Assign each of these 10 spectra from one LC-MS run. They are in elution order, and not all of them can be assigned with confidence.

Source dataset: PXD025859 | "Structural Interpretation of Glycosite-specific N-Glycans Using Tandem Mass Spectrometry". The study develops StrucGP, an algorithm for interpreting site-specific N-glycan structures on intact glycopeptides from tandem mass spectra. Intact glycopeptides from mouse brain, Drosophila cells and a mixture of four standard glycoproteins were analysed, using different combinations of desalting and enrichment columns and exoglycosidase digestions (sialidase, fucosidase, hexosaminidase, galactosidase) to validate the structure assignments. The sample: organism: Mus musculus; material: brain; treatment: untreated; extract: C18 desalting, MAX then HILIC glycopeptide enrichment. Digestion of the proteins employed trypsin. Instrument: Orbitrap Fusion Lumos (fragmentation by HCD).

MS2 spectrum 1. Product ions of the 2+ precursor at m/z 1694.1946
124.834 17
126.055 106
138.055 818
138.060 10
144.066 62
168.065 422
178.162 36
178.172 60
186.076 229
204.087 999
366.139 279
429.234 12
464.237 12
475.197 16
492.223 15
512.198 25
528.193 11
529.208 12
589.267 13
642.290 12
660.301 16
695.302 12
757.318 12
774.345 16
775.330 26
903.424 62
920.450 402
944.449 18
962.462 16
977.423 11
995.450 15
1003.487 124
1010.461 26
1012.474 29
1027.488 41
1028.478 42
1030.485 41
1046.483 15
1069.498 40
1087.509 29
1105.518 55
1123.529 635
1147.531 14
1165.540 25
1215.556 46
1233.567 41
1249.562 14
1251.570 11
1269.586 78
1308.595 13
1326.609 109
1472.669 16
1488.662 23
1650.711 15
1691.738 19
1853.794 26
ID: LSVEC[Carbamidomethyl]ANK, glycosylated (about 2467 Da of glycan, composition uncertain)
Estimated probability: 90%
Identified fragments: 138.055: HexNAc fragment oxonium, 144.066: HexNAc fragment oxonium, 168.065: HexNAc-2H2O oxonium, 186.076: HexNAc-H2O oxonium, 204.087: HexNAc oxonium, 366.139: HexHexNAc oxonium, 429.234: b4, 475.197: y4-NH3, 492.223: y4, 512.198: HexHexNAcFuc oxonium, 528.193: Hex2HexNAc oxonium, 589.267: b5, 642.290: b6-H2O, 660.301: b6, 757.318: b7-NH3, 774.345: b7, 920.450: Y0, 1123.529: Y1, 1269.586: Y1+Fuc, 1326.609: Y2, 1472.669: Y2+Fuc, 1488.662: Y3, 1650.711: Y4

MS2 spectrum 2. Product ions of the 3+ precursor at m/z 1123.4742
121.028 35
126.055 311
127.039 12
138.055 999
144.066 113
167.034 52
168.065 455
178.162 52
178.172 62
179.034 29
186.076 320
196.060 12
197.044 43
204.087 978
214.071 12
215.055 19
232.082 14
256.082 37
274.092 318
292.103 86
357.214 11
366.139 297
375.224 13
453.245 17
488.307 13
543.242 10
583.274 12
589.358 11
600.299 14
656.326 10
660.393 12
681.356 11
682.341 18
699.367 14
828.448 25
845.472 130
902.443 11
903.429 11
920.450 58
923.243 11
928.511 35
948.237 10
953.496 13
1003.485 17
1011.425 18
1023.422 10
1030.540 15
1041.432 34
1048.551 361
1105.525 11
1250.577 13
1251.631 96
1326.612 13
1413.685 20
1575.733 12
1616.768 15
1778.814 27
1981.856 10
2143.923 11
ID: AN[Glycan:HexNAc7Hex5NeuAc1]ATIEVK
Estimated probability: 90%
Mods: an N-glycan of composition HexNAc7Hex5NeuAc1 on N2; Chemical formula: C133H222N18O81
Identified fragments: 138.055: HexNAc fragment oxonium, 144.066: HexNAc fragment oxonium, 168.065: HexNAc-2H2O oxonium, 186.076: HexNAc-H2O oxonium, 204.087: HexNAc oxonium, 274.092: NeuAc-H2O oxonium, 292.103: NeuAc oxonium, 357.214: y3-H2O, 366.139: HexHexNAc oxonium, 375.224: y3, 453.245: b5-H2O, 488.307: y4, 583.274: b6-NH3, 589.358: y5, 600.299: b6, 660.393: y6, 681.356: b7-H2O, 682.341: b7-NH3, 699.367: b7, 845.472: Y0, 1048.551: Y1, 1251.631: Y2, 1413.685: Y3, 1575.733: Y4

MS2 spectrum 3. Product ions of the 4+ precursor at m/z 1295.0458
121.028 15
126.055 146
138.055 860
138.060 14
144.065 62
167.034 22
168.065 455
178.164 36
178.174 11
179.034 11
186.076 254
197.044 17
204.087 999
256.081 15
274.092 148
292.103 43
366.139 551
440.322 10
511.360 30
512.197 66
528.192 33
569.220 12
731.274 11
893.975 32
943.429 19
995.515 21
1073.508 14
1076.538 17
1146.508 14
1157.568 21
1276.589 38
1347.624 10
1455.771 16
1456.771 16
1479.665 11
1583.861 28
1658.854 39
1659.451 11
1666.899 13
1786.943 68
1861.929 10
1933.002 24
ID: KVLVAPPSEEANTTK plus an N-glycan near 3592 Da; its composition is open, taking the precursor as the M+1 isotope peak
Estimated probability: 90%
Identified fragments: 138.055: HexNAc fragment oxonium, 144.065: HexNAc fragment oxonium, 168.065: HexNAc-2H2O oxonium, 186.076: HexNAc-H2O oxonium, 204.087: HexNAc oxonium, 274.092: NeuAc-H2O oxonium, 292.103: NeuAc oxonium, 366.139: HexHexNAc oxonium, 440.322: b4, 511.360: b5, 512.197: HexHexNAcFuc oxonium, 528.192: Hex2HexNAc oxonium, 893.975: Y1²⁺, 995.515: Y2²⁺, 1073.508: y10, 1076.538: Y3²⁺, 1157.568: Y4²⁺, 1455.771: y14, 1456.771: y14 M+1, 1583.861: Y0, 1786.943: Y1, 1933.002: Y1+Fuc

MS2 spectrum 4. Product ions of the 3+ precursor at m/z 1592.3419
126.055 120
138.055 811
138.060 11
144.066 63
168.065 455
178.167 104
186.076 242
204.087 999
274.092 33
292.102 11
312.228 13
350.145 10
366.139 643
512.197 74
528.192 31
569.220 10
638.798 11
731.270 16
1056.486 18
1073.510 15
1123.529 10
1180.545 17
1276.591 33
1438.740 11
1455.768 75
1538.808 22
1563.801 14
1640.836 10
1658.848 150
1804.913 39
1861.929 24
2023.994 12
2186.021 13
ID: no peptide assigned

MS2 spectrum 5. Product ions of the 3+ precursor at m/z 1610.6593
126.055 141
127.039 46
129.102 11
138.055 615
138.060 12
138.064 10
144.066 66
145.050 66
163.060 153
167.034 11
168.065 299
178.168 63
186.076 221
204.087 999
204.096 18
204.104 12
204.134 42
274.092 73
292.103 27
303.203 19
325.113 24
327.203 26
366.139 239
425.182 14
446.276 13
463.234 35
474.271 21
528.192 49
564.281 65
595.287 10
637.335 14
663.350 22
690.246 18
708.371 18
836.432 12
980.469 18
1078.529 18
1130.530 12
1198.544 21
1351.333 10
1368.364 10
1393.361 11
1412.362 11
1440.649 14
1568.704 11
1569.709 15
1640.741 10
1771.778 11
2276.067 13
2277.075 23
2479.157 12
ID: VINFYAGANQSMNVTC[Carbamidomethyl]VGK with an N-glycan of about 2757 Da, composition not settled
Estimated probability: 90%
Identified fragments: 129.102: y1-H2O, 138.055: HexNAc fragment oxonium, 144.066: HexNAc fragment oxonium, 168.065: HexNAc-2H2O oxonium, 186.076: HexNAc-H2O oxonium, 204.087: HexNAc oxonium, 204.134: y2, 274.092: NeuAc-H2O oxonium, 292.103: NeuAc oxonium, 303.203: y3, 327.203: b3, 366.139: HexHexNAc oxonium, 425.182: int(NFY), 446.276: a4, 463.234: y4, 474.271: b4, 528.192: Hex2HexNAc oxonium, 564.281: y5, 637.335: b5, 663.350: y6, 708.371: b6, 836.432: b8, 1078.529: b10, 2276.067: Y1, 2277.075: Y1 M+1, 2479.157: Y2

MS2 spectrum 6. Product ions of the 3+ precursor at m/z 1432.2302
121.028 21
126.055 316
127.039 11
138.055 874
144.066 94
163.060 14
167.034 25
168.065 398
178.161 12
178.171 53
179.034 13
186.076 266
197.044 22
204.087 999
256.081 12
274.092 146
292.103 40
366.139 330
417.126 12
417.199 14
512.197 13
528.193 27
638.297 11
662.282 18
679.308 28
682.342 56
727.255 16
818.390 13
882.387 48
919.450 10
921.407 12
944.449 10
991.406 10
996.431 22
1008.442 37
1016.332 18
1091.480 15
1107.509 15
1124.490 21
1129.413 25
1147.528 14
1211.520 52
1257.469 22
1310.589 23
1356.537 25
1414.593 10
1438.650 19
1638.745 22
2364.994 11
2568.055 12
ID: no reliable match

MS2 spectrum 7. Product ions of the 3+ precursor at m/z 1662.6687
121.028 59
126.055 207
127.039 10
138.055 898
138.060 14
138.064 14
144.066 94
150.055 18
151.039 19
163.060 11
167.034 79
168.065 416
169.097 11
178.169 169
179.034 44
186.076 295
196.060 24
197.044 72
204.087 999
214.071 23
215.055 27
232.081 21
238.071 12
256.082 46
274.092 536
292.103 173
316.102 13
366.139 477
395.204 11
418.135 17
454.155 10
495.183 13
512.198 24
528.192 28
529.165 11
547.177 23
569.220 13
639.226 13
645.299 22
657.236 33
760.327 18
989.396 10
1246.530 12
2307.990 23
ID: no reliable match

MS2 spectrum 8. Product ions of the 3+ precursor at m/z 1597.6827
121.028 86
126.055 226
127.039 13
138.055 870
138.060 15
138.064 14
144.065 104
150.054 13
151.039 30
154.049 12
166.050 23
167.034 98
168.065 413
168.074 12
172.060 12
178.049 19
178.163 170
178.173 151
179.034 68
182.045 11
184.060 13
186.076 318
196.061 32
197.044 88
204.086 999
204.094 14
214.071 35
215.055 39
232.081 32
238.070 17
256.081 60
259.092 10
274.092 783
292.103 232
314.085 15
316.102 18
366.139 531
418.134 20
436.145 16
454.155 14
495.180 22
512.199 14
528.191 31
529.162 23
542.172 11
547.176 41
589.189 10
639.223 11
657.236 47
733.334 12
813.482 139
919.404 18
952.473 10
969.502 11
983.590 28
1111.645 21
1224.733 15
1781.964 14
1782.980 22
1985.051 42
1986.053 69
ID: NN[Glycan:HexNAc5Hex6Fuc1NeuAc3]VTEIQGIPGAASGLIK as its M+2 isotope
Estimated probability: 90%
Mods: an N-glycan of composition HexNAc5Hex6Fuc1NeuAc3 on N2; Chemical formula: C192H318N30O109
Identified fragments: 138.055: HexNAc fragment oxonium, 144.065: HexNAc fragment oxonium, 168.065: HexNAc-2H2O oxonium, 186.076: HexNAc-H2O oxonium, 204.086: HexNAc oxonium, 274.092: NeuAc-H2O oxonium, 292.103: NeuAc oxonium, 366.139: HexHexNAc oxonium, 512.199: HexHexNAcFuc oxonium, 528.191: Hex2HexNAc oxonium, 657.236: HexHexNAcNeuAc oxonium, 813.482: y9, 952.473: b9-NH3, 969.502: b9, 983.590: y11, 1111.645: y12, 1224.733: y13, 1781.964: Y0, 1782.980: Y0 M+1, 1985.051: Y1, 1986.053: Y1 M+1

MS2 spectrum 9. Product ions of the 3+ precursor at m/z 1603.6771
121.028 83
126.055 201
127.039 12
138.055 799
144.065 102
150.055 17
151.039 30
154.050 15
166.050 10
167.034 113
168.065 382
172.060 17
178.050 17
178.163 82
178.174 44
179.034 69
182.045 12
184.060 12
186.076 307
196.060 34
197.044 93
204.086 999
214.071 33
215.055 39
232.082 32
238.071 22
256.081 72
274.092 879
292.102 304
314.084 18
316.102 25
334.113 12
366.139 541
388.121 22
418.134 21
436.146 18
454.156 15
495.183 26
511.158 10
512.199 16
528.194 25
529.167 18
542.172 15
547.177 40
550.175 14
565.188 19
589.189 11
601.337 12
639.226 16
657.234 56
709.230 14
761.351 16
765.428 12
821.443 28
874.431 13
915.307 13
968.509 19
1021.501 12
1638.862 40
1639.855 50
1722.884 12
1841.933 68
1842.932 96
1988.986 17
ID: MTQESALIFPFLNK carrying about 3170 Da of N-glycan of unsettled composition
Estimated probability: 90%
Identified fragments: 138.055: HexNAc fragment oxonium, 144.065: HexNAc fragment oxonium, 168.065: HexNAc-2H2O oxonium, 186.076: HexNAc-H2O oxonium, 204.086: HexNAc oxonium, 274.092: NeuAc-H2O oxonium, 292.102: NeuAc oxonium, 366.139: HexHexNAc oxonium, 512.199: HexHexNAcFuc oxonium, 528.194: Hex2HexNAc oxonium, 601.337: y5-NH3, 657.234: HexHexNAcNeuAc oxonium, 761.351: b7, 765.428: y6, 874.431: b8, 1021.501: b9, 1638.862: Y0, 1639.855: Y0 M+1, 1841.933: Y1, 1842.932: Y1 M+1

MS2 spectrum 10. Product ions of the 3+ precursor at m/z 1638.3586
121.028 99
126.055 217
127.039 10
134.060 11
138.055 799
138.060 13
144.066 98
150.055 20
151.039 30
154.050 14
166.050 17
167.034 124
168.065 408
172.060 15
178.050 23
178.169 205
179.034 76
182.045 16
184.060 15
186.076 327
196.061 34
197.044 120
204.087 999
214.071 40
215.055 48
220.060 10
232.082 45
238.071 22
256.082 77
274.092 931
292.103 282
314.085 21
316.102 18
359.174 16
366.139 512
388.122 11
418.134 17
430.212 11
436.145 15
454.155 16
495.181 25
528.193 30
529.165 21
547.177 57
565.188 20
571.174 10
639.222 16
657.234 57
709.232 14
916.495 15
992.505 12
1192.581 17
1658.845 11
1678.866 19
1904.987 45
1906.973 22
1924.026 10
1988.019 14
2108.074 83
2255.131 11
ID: LMNAPLYLAEWQNITK with an N-glycan of about 3008 Da, composition not settled
Estimated probability: 90%
Identified fragments: 138.055: HexNAc fragment oxonium, 144.066: HexNAc fragment oxonium, 168.065: HexNAc-2H2O oxonium, 186.076: HexNAc-H2O oxonium, 204.087: HexNAc oxonium, 274.092: NeuAc-H2O oxonium, 292.103: NeuAc oxonium, 359.174: b3, 366.139: HexHexNAc oxonium, 430.212: b4, 528.193: Hex2HexNAc oxonium, 657.234: HexHexNAcNeuAc oxonium, 916.495: b8, 1904.987: Y0, 2108.074: Y1